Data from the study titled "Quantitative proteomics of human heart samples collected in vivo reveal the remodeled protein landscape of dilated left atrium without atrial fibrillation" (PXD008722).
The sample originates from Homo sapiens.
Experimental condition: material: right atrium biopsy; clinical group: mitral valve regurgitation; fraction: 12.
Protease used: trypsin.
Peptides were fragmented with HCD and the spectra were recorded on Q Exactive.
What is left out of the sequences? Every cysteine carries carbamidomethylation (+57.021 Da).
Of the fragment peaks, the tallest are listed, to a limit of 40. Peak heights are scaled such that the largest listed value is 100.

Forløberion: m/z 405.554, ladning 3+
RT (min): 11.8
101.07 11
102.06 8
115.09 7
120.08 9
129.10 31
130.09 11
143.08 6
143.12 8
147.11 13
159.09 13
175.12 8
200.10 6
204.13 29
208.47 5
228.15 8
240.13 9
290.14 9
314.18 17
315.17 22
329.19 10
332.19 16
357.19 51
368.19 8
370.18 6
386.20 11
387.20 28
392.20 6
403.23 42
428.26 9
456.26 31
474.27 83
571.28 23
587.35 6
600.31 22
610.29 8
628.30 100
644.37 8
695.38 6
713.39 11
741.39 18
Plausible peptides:
- RAEVN(+0.98)GLAAQGK (99%)
Molecular formula: C50H87N17O18
Monoisotopic mass: 1213.6415 Da
Matched intensity: 84%
Cleavages seen: 10 of 11
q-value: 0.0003
From protein: Fructose-bisphosphate aldolase C (ALDOC, P09972)
Protein positions: 331-342
Observed mass: 1213.640 Da
Order not shown by the fragments: R1-A2
Peak annotations:
101.07 11 (immonium Q)
102.06 8 (immonium E)
115.09 7 (int AA-CO)
120.08 9 (none)
129.10 31 (y1-H2O)
130.09 11 (y1-NH3)
143.08 6 (int AA)
143.12 8 (none)
147.11 13 (y1)
159.09 13 (none)
175.12 8 (none)
200.10 6 (int AQ)
204.13 29 (y2)
208.47 5 (none)
228.15 8 (b2)
240.13 9 (none)
290.14 9 (none)
314.18 17 (y3-H2O)
315.17 22 (y3-NH3)
329.19 10 (a3)
332.19 16 (y3)
357.19 51 (b3)
368.19 8 (none)
370.18 6 (none)
386.20 11 (y4-NH3)
387.20 28 (none)
392.20 6 (none)
403.23 42 (y4)
428.26 9 (a4)
456.26 31 (b4)
474.27 83 (y5)
571.28 23 (b5)
587.35 6 (y6)
600.31 22 (a6)
610.29 8 (b6-H2O)
628.30 100 (b6)
644.37 8 (y7)
695.38 6 (none)
713.39 11 (a7)
741.39 18 (b7)